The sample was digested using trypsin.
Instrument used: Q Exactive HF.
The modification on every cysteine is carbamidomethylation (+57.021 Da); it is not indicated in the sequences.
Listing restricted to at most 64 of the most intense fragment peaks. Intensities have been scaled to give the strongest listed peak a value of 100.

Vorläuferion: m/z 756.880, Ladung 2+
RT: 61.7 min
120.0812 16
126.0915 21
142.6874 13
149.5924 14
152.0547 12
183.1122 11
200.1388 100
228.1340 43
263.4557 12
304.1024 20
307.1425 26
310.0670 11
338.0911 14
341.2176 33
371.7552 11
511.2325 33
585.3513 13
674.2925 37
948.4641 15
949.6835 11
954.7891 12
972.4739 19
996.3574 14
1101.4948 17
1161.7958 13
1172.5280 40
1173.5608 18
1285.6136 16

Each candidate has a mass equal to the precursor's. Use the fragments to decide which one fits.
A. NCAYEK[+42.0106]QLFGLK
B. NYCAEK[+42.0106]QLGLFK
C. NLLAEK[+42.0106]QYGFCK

C
The matched b and y ions number 0 for A, 0 for B and 9 for C.

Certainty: 99%
Ion assignments: 307.1425 y2; 511.2325 y4; 674.2925 y5; 972.4739 y7; 1101.4948 y8; 1172.5280 y9; 1285.6136 y10; 228.1340 b2; 341.2176 b3; 200.1388 a2; 120.0812 immonium F; 126.0915 immonium K(ac)-NH3